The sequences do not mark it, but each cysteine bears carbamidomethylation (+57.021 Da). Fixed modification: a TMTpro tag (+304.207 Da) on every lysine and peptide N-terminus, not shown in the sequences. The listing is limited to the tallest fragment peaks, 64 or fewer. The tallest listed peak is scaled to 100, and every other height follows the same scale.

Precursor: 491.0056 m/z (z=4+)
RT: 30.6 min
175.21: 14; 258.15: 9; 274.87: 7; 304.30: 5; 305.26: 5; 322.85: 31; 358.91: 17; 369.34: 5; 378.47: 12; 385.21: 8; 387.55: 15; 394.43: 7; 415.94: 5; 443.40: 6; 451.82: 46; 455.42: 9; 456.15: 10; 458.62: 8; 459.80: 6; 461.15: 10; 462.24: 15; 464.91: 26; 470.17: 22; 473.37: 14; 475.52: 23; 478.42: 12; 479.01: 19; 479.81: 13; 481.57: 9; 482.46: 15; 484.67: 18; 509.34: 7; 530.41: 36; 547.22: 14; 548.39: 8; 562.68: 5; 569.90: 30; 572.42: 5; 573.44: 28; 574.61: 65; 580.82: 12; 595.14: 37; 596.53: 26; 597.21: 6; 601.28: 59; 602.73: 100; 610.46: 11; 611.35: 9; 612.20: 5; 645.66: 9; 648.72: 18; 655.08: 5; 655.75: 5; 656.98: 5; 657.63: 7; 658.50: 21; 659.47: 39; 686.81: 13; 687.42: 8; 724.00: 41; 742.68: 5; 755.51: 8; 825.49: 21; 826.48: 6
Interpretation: RQPEEDEEELARR (99%)
PTMs: only the fixed ones; Theoretical neutral mass: 1959.9935 Da; Intensity explained: 32%; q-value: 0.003; From protein: AP-3 complex subunit delta-1 (Ap3d1, O54774); Location: 656-668; Observed mass: 1959.993 Da
Fragment assignments: y1 (175.21); y5++ (322.85); y3-NH3 (385.21); y6++ (387.55); y7++ (451.82); b1 (461.15); y8++ (509.34); b6++ (530.41); b2-NH3 (572.42); b7++ (595.14); b12+++ (596.53); a3 (658.50); b8++ (659.47); y11++ (686.81); b9++ (724.00)

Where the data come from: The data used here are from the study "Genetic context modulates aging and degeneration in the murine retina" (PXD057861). The sample was sourced from Mus musculus. Sample details: material: retina; mixed conditions: nine mouse strains at 4, 12 and 18 months, both sexes, plus pooled carrier channel. Proteolysis was carried out with trypsin. Measured on Orbitrap Eclipse (CID). Fragments were measured at unit resolution, so match them within 0.5 m/z.